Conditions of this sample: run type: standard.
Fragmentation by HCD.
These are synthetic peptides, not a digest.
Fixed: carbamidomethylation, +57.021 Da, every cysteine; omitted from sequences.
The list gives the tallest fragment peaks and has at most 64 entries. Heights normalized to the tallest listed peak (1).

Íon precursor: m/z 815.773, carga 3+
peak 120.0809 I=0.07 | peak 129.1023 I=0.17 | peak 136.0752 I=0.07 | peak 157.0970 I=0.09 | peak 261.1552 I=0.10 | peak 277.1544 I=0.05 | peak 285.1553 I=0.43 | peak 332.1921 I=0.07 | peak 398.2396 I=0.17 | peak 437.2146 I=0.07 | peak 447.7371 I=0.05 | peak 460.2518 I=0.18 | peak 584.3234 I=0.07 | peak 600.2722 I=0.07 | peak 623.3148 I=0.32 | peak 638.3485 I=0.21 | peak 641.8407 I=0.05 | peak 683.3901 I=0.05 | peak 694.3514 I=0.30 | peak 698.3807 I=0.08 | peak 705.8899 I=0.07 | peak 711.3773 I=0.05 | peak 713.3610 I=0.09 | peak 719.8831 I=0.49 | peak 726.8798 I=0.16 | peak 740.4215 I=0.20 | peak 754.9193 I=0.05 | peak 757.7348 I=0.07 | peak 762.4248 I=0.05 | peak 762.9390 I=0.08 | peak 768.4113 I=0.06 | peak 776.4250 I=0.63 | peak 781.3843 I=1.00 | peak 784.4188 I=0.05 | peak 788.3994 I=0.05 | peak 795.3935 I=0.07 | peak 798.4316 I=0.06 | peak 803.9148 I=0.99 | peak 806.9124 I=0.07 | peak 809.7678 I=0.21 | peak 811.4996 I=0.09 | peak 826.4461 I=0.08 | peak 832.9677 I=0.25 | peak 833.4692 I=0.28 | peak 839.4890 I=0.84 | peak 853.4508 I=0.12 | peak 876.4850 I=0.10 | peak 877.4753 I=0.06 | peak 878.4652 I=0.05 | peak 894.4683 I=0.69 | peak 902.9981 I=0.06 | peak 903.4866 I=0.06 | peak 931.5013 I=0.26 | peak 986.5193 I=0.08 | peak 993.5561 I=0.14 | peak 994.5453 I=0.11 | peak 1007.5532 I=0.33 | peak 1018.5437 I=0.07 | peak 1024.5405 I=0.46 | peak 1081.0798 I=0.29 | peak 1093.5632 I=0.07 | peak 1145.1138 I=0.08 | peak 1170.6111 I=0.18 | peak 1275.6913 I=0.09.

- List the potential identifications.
  GVQLWRVPGPGQYLISAYGAAGGK (confidence 0.99)

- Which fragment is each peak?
  * 261.1552 = y3
* 332.1921 = y4
* 460.2518 = y6
* 623.3148 = y7
* 694.3514 = y8
* 781.3843 = y9
* 894.4683 = y10
* 447.7371 = y10²⁺
* 1007.5532 = y11
* 1170.6111 = y12
* 726.8798 = y15²⁺
* 803.9148 = y17²⁺
* 853.4508 = y18²⁺
* 931.5013 = y19²⁺
* 1024.5405 = y20²⁺
* 1081.0798 = y21²⁺
* 1145.1138 = y22²⁺
* 157.0970 = b2
* 285.1553 = b3
* 398.2396 = b4
* 584.3234 = b5
* 740.4215 = b6
* 839.4890 = b7
* 993.5561 = b9
* 1275.6913 = b12
* 638.3485 = b12²⁺
* 719.8831 = b13²⁺
* 776.4250 = b14²⁺
* 832.9677 = b15²⁺
* 876.4850 = b16²⁺
* 902.9981 = b17-H2O²⁺
* 903.4866 = b17-NH3²⁺
* 129.1023 = a2
* 809.7678 = precursor-H2O³⁺
* 277.1544 = int(YL)
* 437.2146 = int(PGPGQ)
* 136.0752 = immonium Y
* 833.4692 = b15²⁺ M+1

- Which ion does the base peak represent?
  The signal at m/z 781.3843 is annotated y9: the last 9 residues (SAYGAAGGK), charge 1+.

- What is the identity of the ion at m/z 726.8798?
  What appears at m/z 726.8798 is y15²⁺, namely the last 15 residues (PGQYLISAYGAAGGK), charge 2+.

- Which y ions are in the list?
  y3, y4, y6, y7, y8, y9, y10, y11, y12, y15, y17, y18, y19, y20, y21 and y22.

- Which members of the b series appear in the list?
  b2, b3, b4, b5, b6, b7, b9, b12, b13, b14, b15 and b16.